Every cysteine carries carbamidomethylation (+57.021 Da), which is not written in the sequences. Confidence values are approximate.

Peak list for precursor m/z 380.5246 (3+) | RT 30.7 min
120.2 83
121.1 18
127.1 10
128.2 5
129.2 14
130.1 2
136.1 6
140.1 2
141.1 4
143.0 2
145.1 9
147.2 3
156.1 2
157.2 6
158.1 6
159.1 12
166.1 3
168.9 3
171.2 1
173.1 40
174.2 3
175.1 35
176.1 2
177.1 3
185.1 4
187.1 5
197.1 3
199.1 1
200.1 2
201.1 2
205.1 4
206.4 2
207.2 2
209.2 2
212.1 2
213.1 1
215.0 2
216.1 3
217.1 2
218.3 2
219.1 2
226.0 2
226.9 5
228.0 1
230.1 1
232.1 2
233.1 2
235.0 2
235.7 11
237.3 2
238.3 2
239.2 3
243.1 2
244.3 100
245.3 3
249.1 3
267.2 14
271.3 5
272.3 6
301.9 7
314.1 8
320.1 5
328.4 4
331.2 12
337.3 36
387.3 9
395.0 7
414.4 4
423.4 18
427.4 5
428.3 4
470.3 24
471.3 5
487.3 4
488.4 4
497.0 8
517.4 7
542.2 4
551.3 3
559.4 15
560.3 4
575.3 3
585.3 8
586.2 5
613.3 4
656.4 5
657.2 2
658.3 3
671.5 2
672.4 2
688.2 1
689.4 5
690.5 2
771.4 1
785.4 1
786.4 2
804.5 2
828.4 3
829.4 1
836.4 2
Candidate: FFGDADGVRR [0.99]
Modifications: none
Bond coverage: 5 of 9
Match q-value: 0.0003
Organism: Mycolicibacterium smegmatis
Residues whose order the peaks leave open: G3-D4, A5-D6, G7-V8
Ions assigned: immonium F = 120.2 | y1+ = 175.1 | y4++ = 244.3 | a2+ = 267.2 | y2+ = 331.2 | y6++ = 337.3 | y8++ = 423.4 | y4-NH3+ = 470.3 | y4-NH3+ iso1 = 471.3 | y4+ = 487.3 | y5-NH3+ = 585.3

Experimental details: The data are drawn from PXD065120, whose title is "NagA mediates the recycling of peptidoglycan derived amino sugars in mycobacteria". The biological material was derived from Mycolicibacterium smegmatis. The sample: material: whole cells; medium: Middlebrook 7H9; time: mid-exponential phase (OD600 0.8); genotype: nagA deletion mutant. Enzymatic digestion was performed using trypsin. Measurements were performed with Orbitrap Fusion as the instrument. MS2 resolution: low (0.5 m/z tolerance).